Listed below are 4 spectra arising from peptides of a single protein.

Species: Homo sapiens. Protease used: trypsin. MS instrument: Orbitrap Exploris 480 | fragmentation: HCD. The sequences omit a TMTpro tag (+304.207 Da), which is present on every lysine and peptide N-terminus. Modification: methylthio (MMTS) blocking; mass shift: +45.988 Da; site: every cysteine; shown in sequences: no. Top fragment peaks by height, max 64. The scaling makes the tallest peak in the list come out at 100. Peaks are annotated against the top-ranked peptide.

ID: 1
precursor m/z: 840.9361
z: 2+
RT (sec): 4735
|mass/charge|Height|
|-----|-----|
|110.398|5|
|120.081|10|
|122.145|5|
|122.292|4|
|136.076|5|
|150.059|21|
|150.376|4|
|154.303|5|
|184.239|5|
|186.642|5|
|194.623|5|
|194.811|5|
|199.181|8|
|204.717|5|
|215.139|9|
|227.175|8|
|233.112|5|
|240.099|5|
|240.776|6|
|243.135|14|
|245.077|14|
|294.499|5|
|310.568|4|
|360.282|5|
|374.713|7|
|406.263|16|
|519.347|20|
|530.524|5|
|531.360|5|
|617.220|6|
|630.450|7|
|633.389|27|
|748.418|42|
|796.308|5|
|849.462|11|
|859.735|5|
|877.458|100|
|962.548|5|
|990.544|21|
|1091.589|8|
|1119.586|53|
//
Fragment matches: 150.059 = y1 +M, 406.263 = b1 +T, 519.347 = b2 +L, 633.389 = b3 +N, 748.418 = b4 +D, 877.458 = b5 +E, 990.544 = b6 +L, 1119.586 = b7 +E, 849.462 = a5, 962.548 = a6, 1091.589 = a7, 199.181 = internal II-CO, 215.139 = internal EL-CO, 227.175 = internal II, 243.135 = internal EL, 245.077 = internal DE
Assignment: TLNDELEIIEGM (99%)

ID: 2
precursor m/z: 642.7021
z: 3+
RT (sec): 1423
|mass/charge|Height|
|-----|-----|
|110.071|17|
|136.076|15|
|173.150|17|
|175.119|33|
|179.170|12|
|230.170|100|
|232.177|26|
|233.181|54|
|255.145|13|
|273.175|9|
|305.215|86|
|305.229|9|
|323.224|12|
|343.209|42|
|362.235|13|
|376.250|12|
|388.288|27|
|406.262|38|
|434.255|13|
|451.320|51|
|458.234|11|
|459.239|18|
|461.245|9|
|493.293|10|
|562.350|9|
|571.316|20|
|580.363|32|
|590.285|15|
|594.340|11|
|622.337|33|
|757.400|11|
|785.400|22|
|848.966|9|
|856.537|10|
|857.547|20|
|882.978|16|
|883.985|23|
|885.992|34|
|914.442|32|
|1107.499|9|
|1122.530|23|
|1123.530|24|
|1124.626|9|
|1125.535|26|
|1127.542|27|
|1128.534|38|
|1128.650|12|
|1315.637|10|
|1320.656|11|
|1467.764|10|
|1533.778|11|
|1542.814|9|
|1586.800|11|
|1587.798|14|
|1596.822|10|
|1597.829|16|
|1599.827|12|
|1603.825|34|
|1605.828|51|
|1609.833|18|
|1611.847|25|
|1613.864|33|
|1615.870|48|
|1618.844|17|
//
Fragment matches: 451.320 = y1 +K, 580.363 = y2 +E, 406.262 = b1 +T, 493.293 = b2 +S, 622.337 = b3 +E, 785.400 = b4 +Y, 914.442 = b5 +E, 562.350 = y2-H2O, 594.340 = a3, 757.400 = a4, 136.076 = imm Y, 305.215 = tag ion
Assignment: TSEYEKEK (99%)

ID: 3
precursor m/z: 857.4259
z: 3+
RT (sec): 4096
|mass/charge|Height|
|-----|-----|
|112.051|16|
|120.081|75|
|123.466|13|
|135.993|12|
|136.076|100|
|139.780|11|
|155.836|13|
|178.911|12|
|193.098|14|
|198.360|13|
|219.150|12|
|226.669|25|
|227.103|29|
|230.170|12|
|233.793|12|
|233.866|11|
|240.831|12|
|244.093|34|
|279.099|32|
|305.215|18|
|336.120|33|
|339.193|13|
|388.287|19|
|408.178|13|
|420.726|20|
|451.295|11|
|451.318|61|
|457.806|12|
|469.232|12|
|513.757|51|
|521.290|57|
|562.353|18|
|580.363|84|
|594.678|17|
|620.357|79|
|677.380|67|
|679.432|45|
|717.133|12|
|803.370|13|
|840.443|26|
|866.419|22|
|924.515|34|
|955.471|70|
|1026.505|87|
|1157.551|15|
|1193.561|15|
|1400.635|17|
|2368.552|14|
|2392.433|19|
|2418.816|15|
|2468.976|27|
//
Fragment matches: 451.318 = y1 +K, 580.363 = y2 +E, 679.432 = y3 +V, 924.515 = y5 +NM, 521.290 = b2 +SE, 620.357 = b3 +V, 677.380 = b4 +G, 840.443 = b5 +Y, 955.471 = b6 +D, 1026.505 = b7 +A, 1157.551 = b8 +M, 1400.635 = b11 +AGD, 562.353 = y2-H2O, 244.093 = internal AGD, 279.099 = internal YD, 336.120 = internal GYD, 120.081 = imm F, 136.076 = imm Y, 305.215 = tag ion
Assignment: SEVGYDAMAGDFVNMVEK (99%)

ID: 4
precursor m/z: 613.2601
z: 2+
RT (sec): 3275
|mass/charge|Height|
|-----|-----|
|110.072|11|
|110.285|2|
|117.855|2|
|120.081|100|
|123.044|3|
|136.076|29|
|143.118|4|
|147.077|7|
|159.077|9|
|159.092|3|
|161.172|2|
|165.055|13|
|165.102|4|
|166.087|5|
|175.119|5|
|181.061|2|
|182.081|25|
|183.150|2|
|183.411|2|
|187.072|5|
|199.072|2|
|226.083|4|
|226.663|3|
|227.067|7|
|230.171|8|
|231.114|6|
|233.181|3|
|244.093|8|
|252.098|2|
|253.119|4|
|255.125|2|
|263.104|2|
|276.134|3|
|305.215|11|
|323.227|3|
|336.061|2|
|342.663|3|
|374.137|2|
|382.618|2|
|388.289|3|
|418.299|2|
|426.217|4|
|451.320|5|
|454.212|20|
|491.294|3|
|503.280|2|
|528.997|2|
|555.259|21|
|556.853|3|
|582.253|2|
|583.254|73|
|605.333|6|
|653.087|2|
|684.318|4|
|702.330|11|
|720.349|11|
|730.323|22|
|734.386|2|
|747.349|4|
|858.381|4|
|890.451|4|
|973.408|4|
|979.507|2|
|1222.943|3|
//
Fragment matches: 182.081 = y1 +Y, 253.119 = y2 +A, 454.212 = b1 +C, 583.254 = b2 +E, 730.323 = b3 +F, 858.381 = b4 +Q, 973.408 = b5 +D, 426.217 = a1, 555.259 = a2, 702.330 = a3, 159.077 = internal DA-CO, 187.072 = internal DA, 244.093 = internal QD, 276.134 = internal FQ, 120.081 = imm F, 136.076 = imm Y, 305.215 = tag ion
Assignment: CEFQDAY (98%)

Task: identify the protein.
60 kDa heat shock protein, mitochondrial (HSPD1, P10809).

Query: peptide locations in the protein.
TLNDELEIIEGM (206-217), CEFQDAY (237-243), TSEYEKEK (382-389), SEVGYDAMAGDFVNMVEK (499-516).

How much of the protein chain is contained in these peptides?
Residues covered: 45; residues in the protein: 573; coverage: 8%.